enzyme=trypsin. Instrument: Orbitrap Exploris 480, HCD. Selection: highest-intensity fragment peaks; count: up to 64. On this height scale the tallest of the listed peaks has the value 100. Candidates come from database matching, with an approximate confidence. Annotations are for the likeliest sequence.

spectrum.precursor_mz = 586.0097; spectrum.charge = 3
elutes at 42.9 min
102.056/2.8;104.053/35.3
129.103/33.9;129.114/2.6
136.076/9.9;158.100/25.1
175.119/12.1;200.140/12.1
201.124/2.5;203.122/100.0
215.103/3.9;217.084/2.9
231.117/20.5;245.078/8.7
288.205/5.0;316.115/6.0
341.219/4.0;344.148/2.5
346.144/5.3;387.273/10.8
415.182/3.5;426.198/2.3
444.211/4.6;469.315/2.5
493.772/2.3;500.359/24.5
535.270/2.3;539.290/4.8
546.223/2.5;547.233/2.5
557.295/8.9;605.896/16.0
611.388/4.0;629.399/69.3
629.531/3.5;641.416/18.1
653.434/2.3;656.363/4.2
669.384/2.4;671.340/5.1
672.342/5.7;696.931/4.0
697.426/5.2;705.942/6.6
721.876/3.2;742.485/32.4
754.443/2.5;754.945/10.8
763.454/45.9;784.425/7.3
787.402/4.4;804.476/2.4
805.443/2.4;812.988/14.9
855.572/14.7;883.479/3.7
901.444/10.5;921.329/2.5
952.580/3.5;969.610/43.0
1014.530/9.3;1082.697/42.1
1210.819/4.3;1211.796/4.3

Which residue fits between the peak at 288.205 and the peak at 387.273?
For a gap of 99.068, the match is valine (V), with residue mass 99.068.

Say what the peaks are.
175.12,y1
288.21,y2
387.27,y3
500.36,y4
629.40,y5
742.49,y6
855.57,y7
969.61,y8
1082.70,y9
605.90,y10²⁺
641.42,y11²⁺
705.94,y12²⁺
763.45,y13²⁺
812.99,y14²⁺
231.12,b2
346.14,b3
546.22,b5
787.40,b7
901.44,b8
1014.53,b9
611.39,y5-H2O
952.58,y8-NH3
696.93,y12-H2O²⁺
697.43,y12-NH3²⁺
754.44,y13-H2O²⁺
754.95,y13-NH3²⁺
804.48,y14-NH3²⁺
203.12,a2
200.14,internal AK
215.10,internal VD
217.08,internal DE-CO
245.08,internal DE
316.12,internal DEA
341.22,internal LNL
344.15,internal VDE
415.18,internal VDEA
444.21,internal DEAK
469.32,internal KLNL
102.06,imm(E)
104.05,imm(M)
129.11,imm(R)

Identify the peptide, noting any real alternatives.
MVDEAKLNLIEIVLR (prob. 0.99)